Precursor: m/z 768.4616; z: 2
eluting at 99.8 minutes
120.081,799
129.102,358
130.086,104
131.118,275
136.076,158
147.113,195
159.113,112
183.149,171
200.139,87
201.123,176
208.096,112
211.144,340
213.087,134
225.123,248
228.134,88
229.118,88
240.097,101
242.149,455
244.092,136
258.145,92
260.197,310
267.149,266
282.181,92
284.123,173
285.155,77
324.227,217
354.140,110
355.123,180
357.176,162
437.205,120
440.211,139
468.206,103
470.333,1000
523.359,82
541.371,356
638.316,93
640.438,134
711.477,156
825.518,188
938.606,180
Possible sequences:
  IQQDILNAVAPLLK (98%)
Calculated mass: 1534.9083 Da
Matched intensity: 65%
Taxon: Priestia megaterium
Assigned peaks: y(1)-H2O 129.10, y(1)-NH3 130.09, y(1) 147.11, internal-PL-CO 183.15, internal-LN-CO 200.14, internal-DI-CO 201.12, internal-PL 211.14, b(2)-NH3 225.12, internal-LN 228.13, internal-DI 229.12, b(2) 242.15, internal-QD 244.09, y(2) 260.20, internal-APL 282.18, internal-NAV 285.16, internal-PLL 324.23, internal-QDI 357.18, b(4)-NH3 468.21, y(4) 470.33, y(5) 541.37, y(6) 640.44, y(7) 711.48, y(8) 825.52, y(9) 938.61

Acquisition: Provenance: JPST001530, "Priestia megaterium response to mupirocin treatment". Derived from Priestia megaterium NBRC 15308 = ATCC 14581. Conditions of this sample: strain: NBRC 15308 (ATCC 14581). Enzyme used for proteolysis: trypsin. Which instrument? Q Exactive.